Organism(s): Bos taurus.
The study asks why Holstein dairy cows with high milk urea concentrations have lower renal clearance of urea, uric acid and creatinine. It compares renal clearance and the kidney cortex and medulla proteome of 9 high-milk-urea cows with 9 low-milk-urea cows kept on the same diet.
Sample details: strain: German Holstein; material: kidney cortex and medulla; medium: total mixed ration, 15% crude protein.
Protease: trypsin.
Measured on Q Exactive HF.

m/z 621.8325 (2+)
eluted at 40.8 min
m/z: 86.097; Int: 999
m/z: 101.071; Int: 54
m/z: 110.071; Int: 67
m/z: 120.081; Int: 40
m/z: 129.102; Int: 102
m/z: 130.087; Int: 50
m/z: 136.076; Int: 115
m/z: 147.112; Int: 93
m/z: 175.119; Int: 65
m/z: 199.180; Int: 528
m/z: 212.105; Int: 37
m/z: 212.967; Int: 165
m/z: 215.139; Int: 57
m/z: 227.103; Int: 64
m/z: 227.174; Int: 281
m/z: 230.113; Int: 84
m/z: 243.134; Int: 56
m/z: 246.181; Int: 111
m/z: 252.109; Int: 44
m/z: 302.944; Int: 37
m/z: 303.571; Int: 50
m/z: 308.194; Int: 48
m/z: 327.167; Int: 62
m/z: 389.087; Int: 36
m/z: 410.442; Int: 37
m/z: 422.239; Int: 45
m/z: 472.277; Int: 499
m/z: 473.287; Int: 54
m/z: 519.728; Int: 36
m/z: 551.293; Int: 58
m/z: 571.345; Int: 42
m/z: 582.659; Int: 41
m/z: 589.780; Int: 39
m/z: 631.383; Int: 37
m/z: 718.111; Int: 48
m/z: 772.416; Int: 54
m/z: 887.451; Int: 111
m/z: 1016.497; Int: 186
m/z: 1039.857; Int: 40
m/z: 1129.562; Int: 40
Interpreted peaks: y1+ at 147.112, y2+ at 246.181, y4+ at 472.277, y5+ at 571.345, y7+ at 772.416, y8+ at 887.451, y9+ at 1016.497, y10+ at 1129.562, b2+ at 227.174, y1-H2O+ at 129.102, y1-NH3+ at 130.087, a2+ at 199.180, internal LE-CO at 215.139, internal PQ(deam) at 227.103, internal LE at 243.134, immonium L/I at 86.097
Top hit: ILEDNSVPQ(deam)VK
P(correct): 0.98
Chemical formula: C54H91N13O20; Mass error: +0.1 ppm; Cleavages seen: 8 of 10; Taxon: Bos taurus; Order not fixed by the main ion series: N5-S6, P8-Q9